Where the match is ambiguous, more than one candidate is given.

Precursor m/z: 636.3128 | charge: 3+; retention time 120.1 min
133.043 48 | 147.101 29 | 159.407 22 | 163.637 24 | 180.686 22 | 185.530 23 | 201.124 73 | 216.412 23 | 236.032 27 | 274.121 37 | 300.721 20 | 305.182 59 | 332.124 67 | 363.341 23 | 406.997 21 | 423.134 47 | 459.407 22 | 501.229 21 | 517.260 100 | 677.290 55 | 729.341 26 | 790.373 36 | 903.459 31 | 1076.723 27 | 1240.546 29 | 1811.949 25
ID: DLKQEDFQLLC(cam)PDGTK - 90%
Chemical formula: C82H131N21O29S
Calculated monoisotopic mass: 1905.9142 Da
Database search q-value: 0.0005
Marked peaks:
y3 +GTK	305.182
y5 +PD	517.260
y6 +C(cam)	677.290
y7 +L	790.373
y8 +L	903.459
b6	729.341
a2	201.124
int(LC(cam))	274.121
int(KQED)	501.229
immonium C(cam)	133.043

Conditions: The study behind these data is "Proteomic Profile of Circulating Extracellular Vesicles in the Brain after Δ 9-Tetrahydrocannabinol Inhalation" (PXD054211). The material is from Rattus norvegicus. Conditions of this sample: strain: Wistar; material: cerebrospinal fluid extracellular vesicles; extract: size-exclusion EV isolation, RIPA lysis, tryptic digest. Peptides were produced with trypsin as the protease. Recorded on Q Exactive HF-X.